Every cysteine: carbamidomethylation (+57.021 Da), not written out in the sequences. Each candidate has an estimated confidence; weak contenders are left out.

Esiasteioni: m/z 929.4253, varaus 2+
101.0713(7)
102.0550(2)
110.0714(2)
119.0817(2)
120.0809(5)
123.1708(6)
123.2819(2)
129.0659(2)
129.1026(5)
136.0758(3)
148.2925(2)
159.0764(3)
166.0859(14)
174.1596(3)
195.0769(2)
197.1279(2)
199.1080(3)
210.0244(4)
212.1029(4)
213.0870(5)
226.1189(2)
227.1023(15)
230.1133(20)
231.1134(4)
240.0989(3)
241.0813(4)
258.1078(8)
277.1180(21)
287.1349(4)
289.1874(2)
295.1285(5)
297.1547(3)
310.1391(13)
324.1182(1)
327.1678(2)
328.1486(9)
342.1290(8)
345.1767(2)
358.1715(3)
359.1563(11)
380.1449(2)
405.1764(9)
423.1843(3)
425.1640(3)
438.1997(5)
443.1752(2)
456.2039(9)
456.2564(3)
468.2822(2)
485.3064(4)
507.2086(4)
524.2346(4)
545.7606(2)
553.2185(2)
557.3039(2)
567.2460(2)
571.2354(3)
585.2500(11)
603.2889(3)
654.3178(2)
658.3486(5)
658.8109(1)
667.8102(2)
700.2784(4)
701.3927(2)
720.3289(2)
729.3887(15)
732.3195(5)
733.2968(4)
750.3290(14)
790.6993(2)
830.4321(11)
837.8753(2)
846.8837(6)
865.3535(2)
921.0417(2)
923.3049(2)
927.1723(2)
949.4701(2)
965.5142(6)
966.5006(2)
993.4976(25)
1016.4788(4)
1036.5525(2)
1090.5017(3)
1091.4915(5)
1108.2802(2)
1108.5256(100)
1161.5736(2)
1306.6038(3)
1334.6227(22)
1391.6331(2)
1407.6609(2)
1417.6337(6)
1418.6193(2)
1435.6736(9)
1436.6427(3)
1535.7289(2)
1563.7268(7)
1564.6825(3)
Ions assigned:
* 166.09 = y1+ +F
* 295.13 = y2+ +E
* 423.18 = y3+ +Q
* 524.23 = y4+ +T
* 750.33 = y6+ +PE
* 865.35 = y7+ +D
* 456.26 = b4+
* 557.30 = b5+ +T
* 658.35 = b6+ +T
* 729.39 = b7+ +A
* 830.43 = b8+ +T
* 993.50 = b9+ +Y
* 1108.53 = b10+ +D
* 603.29 = b11++ +P
* 1334.62 = b12+ +E
* 667.81 = b12++
* 1435.67 = b13+ +T
* 1563.73 = b14+ +Q
* 846.88 = b15++ +E
* 277.12 = y2-H2O+
* 405.18 = y3-H2O+
* 507.21 = y4-NH3+
* 732.32 = y6-H2O+
* 733.30 = y6-NH3+
* 1090.50 = b10-H2O+
* 1091.49 = b10-NH3+
* 545.76 = b10-H2O++
* 658.81 = b12-H2O++
* 837.88 = b15-H2O++
* 701.39 = a7+
* 1535.73 = a14+
* 199.11 = internal-PE-CO
* 212.10 = internal-TQ-H2O
* 213.09 = internal-DP
* 227.10 = internal-PE
* 230.11 = internal-TQ
* 240.10 = internal-QE-H2O
* 258.11 = internal-QE
* 310.14 = internal-PET-H2O
* 324.12 = internal-DPE-H2O
* 328.15 = internal-PET
* 342.13 = internal-DPE
* 359.16 = internal-ETQ
* 380.14 = internal-TYD
* 443.18 = internal-DPET
* 585.25 = internal-PETQE
* 101.07 = imm(Q)
* 102.06 = imm(E)
* 120.08 = imm(F)
* 136.08 = imm(Y)
Call: RGLETTATYDPETQEF - confident, 99%
Molecular formula: C80H120N20O31 | Theoretical neutral mass: 1856.8428 Da | Intensity explained: 75% | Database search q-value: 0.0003 | Protein: Peroxisomal acyl-coenzyme A oxidase 1 (ACOX1, Q15067) | Species: Homo sapiens | Neutral mass: 1856.836 Da

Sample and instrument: Taxonomy: Homo sapiens. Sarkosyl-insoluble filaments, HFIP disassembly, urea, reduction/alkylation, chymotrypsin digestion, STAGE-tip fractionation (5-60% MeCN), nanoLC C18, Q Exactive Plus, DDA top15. The sample: material: prefrontal cortex, sarkosyl-insoluble filament extract; clinical group: FTLD-TDP type C; extract: sarkosyl-insoluble, chymotrypsin digest; fraction: 1. Enzymatic digestion was performed using chymotrypsin. Tandem mass spectra were obtained on Q Exactive Plus by means of HCD fragmentation.